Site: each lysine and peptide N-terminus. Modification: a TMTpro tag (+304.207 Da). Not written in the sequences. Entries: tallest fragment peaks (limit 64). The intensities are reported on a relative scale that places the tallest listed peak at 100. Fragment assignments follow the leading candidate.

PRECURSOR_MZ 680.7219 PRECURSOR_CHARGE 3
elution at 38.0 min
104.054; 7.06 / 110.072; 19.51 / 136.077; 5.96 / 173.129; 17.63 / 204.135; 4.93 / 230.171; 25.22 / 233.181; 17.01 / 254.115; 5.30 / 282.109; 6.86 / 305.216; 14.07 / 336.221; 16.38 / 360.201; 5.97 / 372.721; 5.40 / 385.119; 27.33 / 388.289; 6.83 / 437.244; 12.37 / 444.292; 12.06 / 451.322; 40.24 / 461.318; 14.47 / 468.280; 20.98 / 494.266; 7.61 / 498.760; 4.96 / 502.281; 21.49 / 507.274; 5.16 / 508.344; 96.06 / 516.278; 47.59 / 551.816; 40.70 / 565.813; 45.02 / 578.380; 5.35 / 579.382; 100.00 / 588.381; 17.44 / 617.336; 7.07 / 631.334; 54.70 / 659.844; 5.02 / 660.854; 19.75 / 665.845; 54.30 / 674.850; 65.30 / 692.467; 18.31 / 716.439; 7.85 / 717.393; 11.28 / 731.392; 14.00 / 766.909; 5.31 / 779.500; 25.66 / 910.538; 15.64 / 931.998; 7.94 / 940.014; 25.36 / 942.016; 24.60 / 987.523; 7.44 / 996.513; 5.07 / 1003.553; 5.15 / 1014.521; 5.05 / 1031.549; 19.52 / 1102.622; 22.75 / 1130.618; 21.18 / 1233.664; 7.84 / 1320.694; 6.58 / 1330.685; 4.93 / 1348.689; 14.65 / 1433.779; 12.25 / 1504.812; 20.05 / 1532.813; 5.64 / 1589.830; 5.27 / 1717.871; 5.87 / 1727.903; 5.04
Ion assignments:
451.322  y1 +K
508.344  y2 +G
579.382  y3 +A
692.467  y4 +L
779.500  y5 +S
910.538  y6 +M
461.318  b1 +R
372.721  b4^2+ +PGE
437.244  b5^2+ +E
1031.549  b7 +GT
516.278  b7^2+
1130.618  b8 +V
565.813  b8^2+
631.334  b9^2+ +M
1348.689  b10 +S
674.850  b10^2+
731.392  b11^2+ +L
1532.813  b12 +A
766.909  b12^2+
1589.830  b13 +G
1014.521  b7-NH3
507.274  b7-H2O^2+
1330.685  b10-H2O
665.845  b10-H2O^2+
1003.553  a7
1102.622  a8
1320.694  a10
1504.812  a12
104.054  imm M
305.216  whole tag
Best candidate: RPGEEGTVMSLAGK [99%]
Chemical formula: C75[13C]14H152N20[15N]4O27S | Monoisotopic mass: 2039.1331 Da | Error: +5.3 ppm | Intensity explained: 64% | Source protein: Mitochondrial import receptor subunit TOM40 homolog (Tomm40, Q9QYA2) | Taxon: Mus musculus | Precursor neutral mass: 2039.144 Da | Order not shown by the fragments: P2-E4, G6-T7

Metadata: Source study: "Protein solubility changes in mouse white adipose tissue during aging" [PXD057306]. The origin of the sample is Mus musculus. Conditions of this sample: run type: fraction series; material: white adipose tissue; fraction: basic pH reverse phase fraction 34. Protein digestion was performed with trypsin. Data were collected with HCD fragmentation on Q Exactive HF.